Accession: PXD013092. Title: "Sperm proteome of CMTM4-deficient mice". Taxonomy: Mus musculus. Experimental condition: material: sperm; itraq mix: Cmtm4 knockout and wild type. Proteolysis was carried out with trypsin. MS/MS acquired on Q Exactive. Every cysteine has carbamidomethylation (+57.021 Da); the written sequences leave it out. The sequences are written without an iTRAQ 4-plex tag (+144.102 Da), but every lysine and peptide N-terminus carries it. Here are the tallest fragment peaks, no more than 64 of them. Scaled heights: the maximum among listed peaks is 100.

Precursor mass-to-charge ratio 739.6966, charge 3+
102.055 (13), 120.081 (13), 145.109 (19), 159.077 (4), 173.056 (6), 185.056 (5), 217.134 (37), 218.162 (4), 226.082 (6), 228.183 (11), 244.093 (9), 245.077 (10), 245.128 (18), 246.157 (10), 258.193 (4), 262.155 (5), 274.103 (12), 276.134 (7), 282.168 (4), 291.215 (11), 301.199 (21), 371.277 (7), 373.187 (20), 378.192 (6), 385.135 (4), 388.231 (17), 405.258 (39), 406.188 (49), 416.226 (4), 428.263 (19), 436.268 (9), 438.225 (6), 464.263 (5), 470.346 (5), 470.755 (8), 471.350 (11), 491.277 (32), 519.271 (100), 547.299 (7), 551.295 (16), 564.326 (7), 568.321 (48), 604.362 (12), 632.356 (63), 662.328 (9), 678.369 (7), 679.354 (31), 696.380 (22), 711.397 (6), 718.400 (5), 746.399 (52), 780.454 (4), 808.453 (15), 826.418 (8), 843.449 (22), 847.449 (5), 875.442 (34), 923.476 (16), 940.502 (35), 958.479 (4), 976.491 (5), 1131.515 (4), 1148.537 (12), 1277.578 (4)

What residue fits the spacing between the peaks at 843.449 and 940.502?
The spacing of 97.053 matches proline (P), whose residue mass is 97.053.

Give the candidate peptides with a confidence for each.
* TCLLNETGDEPFQYKN, probability 99%

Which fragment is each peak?
imm E 102.055, imm F 120.081, cleaved tag 145.109, TG internal 159.077, GD internal 173.056, PF-CO internal 217.134, a1 218.162, NE-H2O internal 226.082, NE internal 244.093, DE internal 245.077, PF internal 245.128, b1 246.157, TGD internal 274.103, FQ internal 276.134, PFQ internal 373.187, a2 378.192, y2-NH3 388.231, y2 405.258, b2 406.188, YK internal 436.268, y6^2 470.755, a3 491.277, b3 519.271, y3-NH3 551.295, QYK internal 564.326, y3 568.321, a4 604.362, b4 632.356, y4-H2O 678.369, y4-NH3 679.354, y4 696.380, FQYK internal 711.397, a5 718.400, b5 746.399, PFQYK internal 808.453, y5-NH3 826.418, y5 843.449, a6 847.449, b6 875.442, y6-NH3 923.476, y6 940.502, b7-H2O 958.479, b7 976.491, b9-NH3 1131.515, b9 1148.537, b10 1277.578

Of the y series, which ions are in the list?
y2, y3, y4, y5 and y6.

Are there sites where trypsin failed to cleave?
No cut occurred after K15, so the count is 1.

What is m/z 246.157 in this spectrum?
m/z 246.157 is due to b1, that is, the first residue (T), charge 1+.

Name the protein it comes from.
Glutamine synthetase (Glul, P15105), residues 358 to 373 (shared; other genes: 1).